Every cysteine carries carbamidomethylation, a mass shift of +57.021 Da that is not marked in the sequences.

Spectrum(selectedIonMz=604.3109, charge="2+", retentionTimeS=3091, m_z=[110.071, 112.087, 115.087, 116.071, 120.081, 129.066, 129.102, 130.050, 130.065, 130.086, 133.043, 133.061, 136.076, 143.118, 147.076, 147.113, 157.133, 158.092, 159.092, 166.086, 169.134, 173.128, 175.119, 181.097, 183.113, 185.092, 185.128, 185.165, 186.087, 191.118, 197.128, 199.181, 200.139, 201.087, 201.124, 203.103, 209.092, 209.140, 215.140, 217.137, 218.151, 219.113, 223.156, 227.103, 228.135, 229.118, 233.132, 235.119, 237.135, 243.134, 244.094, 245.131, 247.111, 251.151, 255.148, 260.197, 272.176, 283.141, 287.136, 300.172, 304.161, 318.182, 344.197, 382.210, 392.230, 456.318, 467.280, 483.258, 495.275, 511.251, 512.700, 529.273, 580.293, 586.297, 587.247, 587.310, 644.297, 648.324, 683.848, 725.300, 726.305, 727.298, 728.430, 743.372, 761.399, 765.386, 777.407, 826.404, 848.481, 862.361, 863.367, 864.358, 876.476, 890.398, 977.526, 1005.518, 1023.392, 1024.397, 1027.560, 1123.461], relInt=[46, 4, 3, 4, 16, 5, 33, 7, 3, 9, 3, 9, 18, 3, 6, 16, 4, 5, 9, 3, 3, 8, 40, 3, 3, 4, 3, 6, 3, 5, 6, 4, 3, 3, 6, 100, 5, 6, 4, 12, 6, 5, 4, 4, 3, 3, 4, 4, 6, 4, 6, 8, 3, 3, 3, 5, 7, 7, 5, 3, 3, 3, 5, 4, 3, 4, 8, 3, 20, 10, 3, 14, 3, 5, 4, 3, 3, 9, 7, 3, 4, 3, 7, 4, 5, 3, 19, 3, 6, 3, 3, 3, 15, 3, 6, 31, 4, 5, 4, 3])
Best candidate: MIIHPGQVEPS - secure, 98%
Modifications: none; Molecular formula: C53H86N14O16S; Precursor mass error: +0.5 ppm; From protein: CoA ester lyase (GQ588_06385, A0A857DIJ0); Residues: 220-230; Residues the ladder does not order: M1-I2, I3-H4, P5-Q7, P10-S11
Matched peaks: 110.07: imm(H) | 185.09: y(2)-H2O | 203.10: y(2) | 217.14: a(2) | 245.13: b(2) | 283.14: internal PGQ | 382.21: internal PGQV | 467.28: a(4) | 495.28: b(4) | 511.25: internal PGQVE | 777.41: b(7) | 848.48: a(8) | 876.48: b(8) | 977.53: a(9) | 1005.52: b(9)

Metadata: Enzyme used for proteolysis: trypsin. Spectra were recorded on Orbitrap Exploris 480 using HCD fragmentation.